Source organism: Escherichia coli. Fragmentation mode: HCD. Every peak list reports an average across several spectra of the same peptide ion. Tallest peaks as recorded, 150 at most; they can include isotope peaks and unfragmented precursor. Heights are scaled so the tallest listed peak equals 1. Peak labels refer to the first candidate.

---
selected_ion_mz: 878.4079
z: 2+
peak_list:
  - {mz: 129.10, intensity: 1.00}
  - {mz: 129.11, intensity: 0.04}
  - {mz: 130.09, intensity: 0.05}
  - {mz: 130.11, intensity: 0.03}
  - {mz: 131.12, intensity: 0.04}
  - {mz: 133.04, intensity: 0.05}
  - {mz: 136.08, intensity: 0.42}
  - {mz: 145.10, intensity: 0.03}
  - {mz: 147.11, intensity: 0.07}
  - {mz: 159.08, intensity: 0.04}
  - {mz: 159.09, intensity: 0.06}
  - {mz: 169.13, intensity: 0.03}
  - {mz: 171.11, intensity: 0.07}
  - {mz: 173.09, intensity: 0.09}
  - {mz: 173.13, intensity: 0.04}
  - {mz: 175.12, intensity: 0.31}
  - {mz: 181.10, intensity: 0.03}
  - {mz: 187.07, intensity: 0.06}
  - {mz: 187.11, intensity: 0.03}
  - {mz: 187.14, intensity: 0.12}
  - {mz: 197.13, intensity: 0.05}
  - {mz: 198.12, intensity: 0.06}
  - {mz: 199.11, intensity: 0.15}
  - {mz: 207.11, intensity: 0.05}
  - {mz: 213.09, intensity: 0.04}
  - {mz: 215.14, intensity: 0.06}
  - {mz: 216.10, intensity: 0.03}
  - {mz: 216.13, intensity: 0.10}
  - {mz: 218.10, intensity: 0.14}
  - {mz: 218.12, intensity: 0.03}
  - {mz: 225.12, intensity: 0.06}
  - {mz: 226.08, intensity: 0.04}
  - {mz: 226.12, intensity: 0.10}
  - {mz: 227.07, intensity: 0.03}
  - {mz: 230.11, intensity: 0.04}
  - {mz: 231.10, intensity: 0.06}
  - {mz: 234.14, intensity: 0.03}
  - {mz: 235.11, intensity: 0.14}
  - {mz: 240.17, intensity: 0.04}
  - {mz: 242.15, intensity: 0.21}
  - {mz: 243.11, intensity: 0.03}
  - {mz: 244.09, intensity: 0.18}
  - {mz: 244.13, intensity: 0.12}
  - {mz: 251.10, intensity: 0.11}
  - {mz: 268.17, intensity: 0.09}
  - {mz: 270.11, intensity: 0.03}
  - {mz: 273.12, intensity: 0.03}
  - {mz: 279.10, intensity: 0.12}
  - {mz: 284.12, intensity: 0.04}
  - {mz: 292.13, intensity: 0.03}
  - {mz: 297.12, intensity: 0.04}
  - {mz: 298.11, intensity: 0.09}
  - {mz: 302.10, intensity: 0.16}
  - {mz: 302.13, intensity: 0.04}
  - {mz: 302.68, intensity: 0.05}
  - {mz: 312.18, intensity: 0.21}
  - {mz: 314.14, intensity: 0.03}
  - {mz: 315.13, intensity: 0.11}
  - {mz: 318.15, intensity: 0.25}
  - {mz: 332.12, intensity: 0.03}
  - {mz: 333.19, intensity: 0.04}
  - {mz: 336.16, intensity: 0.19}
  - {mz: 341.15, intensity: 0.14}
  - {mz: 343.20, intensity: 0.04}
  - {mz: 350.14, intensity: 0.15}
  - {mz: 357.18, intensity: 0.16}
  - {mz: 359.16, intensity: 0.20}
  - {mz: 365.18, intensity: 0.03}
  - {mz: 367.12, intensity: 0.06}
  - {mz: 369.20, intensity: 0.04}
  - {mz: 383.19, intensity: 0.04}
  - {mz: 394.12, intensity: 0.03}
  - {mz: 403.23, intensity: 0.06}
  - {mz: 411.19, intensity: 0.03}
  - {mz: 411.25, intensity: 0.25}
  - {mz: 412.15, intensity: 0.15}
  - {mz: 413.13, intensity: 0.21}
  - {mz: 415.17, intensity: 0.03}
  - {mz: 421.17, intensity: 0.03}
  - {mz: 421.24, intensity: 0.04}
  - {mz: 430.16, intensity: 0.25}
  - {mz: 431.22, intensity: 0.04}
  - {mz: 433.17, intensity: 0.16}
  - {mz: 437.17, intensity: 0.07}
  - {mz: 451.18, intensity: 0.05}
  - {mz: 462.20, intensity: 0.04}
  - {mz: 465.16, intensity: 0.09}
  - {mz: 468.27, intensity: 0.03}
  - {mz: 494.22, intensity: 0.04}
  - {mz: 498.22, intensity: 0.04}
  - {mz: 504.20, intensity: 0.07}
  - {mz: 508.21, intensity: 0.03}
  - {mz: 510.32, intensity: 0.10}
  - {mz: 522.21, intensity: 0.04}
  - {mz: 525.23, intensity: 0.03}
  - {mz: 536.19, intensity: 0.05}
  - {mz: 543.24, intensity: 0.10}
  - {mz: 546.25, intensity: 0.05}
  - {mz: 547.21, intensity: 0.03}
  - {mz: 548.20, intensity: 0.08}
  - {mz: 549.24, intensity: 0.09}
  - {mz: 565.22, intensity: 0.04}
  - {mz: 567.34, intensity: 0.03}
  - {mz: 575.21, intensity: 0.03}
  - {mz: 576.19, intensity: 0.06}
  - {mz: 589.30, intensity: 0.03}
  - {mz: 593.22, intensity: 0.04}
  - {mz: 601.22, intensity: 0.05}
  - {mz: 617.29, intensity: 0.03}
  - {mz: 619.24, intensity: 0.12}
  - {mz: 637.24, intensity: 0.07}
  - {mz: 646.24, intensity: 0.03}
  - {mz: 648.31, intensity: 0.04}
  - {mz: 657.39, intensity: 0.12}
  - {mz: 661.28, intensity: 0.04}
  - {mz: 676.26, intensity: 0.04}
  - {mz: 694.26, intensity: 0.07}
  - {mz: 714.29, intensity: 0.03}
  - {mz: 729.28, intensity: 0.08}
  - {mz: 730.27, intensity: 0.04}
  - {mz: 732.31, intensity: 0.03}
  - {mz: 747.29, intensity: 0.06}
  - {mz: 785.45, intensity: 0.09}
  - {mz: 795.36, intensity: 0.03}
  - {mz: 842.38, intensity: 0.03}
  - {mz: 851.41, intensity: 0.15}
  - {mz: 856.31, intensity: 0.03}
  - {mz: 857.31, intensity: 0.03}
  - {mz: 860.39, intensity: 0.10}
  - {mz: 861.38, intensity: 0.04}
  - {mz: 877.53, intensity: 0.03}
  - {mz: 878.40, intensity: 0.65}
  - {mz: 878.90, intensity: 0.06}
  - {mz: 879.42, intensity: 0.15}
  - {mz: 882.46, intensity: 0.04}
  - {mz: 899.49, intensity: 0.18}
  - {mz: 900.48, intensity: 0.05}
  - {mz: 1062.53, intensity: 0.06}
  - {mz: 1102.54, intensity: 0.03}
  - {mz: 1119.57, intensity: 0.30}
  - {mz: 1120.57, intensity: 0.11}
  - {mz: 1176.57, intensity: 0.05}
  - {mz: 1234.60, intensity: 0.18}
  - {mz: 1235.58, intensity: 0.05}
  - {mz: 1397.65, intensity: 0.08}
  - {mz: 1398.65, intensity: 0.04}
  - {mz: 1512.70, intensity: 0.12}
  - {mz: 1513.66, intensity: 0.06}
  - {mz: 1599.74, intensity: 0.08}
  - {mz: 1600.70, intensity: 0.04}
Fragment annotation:
129.10  a1
129.11  imm(R)
130.11  a1 M+1
136.08  imm(Y)
175.12  y1
216.13  a2
226.12  b2-H2O
243.11  NQ internal
244.13  b2
251.10  DY-CO internal
279.10  DY internal
312.18  y2
341.15  b3-H2O
359.16  b3
394.12  DYD internal
411.25  y3
494.22  a4
504.20  b4-H2O
510.32  y4
522.21  b4
619.24  b5-H2O
637.24  b5
657.39  y5
676.26  b6-H2O
694.26  b6
785.45  y6
857.31  b7
878.40  p++
878.90  p++ M+1
882.46  y7-NH3
899.49  y7
900.48  y7 M+1
1062.53  y8
1102.54  y9-NH3
1119.57  y9
1120.57  y9 M+1
1234.60  y10
1397.65  y11
1398.65  y11 M+1
1512.70  y12
1599.74  y13
Peptide candidates:
1) (+57.02)-VSDYDGYNQFVVHR	0.99
Modified residues: carbamidomethylation on the N-terminus
Formula: C78H110N22O25
Explained intensity: 45%
Protein: Tol-Pal system protein TolB (tolB, P0A855)
Position in protein: 184-197
Taxon: Escherichia coli
Residues the ladder does not order: none